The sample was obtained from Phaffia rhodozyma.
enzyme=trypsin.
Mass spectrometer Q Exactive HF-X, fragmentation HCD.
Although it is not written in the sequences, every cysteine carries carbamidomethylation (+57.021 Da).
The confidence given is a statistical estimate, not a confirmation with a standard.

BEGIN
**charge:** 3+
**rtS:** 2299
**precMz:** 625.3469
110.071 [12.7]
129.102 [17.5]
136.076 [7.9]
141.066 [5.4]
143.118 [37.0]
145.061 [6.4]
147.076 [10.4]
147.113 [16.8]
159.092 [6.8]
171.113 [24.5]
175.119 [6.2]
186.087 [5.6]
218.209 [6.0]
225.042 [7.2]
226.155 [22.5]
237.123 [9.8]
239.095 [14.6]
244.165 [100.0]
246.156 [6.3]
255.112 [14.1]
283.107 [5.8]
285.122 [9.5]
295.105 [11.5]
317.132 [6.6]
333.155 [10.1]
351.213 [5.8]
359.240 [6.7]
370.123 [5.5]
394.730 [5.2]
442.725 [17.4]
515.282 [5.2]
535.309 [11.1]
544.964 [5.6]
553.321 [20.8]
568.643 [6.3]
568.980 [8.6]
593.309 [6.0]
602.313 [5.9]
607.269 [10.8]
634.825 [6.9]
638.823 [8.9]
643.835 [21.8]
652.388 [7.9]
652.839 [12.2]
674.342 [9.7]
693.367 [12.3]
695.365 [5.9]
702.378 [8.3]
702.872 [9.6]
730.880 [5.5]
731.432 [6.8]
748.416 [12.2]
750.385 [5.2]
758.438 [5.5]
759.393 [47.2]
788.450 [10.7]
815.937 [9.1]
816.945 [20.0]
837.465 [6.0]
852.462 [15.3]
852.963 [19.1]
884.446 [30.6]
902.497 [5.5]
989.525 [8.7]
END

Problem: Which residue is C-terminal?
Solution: K = lysine.

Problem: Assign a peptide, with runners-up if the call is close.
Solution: GLAHRPVGPSGSSTVNIPK - 0.99

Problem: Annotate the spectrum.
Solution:
y1+: 147.113
y2+: 244.165
y7+: 758.438
y9+: 902.497
y10+: 989.525
y15++: 748.416
y16++: 816.945
y16+++: 544.964
y17++: 852.462
y17+++: 568.643
b2+: 171.113
b5+: 535.309
b7+: 731.432
b8+: 788.450
b8++: 394.730
b11++: 515.282
b13++: 602.313
b14++: 652.839
b15++: 702.378
b16++: 759.393
b17++: 815.937
y1-H2O+: 129.102
y2-H2O+: 226.155
b13-H2O++: 593.309
b14-H2O++: 643.835
b15-H2O++: 693.367
b16-H2O++: 750.385
a2+: 143.118
internal SG: 145.061
imm(H): 110.071
y17+++ iso1: 568.980
y17++ iso1: 852.963